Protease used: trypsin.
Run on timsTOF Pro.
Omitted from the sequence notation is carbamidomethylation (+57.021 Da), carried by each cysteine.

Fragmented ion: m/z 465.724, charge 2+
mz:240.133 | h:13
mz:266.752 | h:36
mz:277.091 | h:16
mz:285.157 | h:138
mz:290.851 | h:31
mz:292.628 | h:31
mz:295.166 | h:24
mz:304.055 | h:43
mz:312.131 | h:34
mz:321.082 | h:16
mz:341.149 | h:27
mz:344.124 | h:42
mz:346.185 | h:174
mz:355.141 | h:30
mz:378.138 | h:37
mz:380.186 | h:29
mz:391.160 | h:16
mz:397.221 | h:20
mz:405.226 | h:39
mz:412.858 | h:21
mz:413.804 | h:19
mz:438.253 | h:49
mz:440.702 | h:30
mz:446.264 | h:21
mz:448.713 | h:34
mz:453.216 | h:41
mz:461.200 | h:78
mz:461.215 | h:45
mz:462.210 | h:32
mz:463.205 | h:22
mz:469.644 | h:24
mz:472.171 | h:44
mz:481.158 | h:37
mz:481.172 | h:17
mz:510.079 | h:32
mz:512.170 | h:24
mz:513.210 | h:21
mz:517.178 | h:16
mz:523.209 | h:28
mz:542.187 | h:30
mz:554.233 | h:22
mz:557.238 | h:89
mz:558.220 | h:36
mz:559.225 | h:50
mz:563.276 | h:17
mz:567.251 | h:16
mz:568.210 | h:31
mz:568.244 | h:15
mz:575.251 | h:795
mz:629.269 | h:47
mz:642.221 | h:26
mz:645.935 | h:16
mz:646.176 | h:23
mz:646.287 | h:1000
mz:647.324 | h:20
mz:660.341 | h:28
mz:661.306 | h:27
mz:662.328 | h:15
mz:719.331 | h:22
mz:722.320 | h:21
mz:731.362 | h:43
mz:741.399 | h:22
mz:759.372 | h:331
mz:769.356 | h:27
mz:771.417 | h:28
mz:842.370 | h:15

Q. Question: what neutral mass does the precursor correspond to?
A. With 1.00728 as the proton mass, (m/z − 1.00728) × 2 = 929.433 Da.

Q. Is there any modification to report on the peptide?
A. No, nothing to report.

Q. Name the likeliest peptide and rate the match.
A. GNLANDNGR [confident, 99%]

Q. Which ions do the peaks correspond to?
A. [(285.157, "b3"), (346.185, "y3"), (380.186, "y7++"), (453.216, "b5-NH3"), (461.215, "y4"), (557.238, "y5-H2O"), (558.220, "y5-NH3"), (567.251, "b6-H2O"), (568.244, "b6-NH3"), (575.251, "y5"), (629.269, "y6-NH3"), (646.287, "y6"), (759.372, "y7")]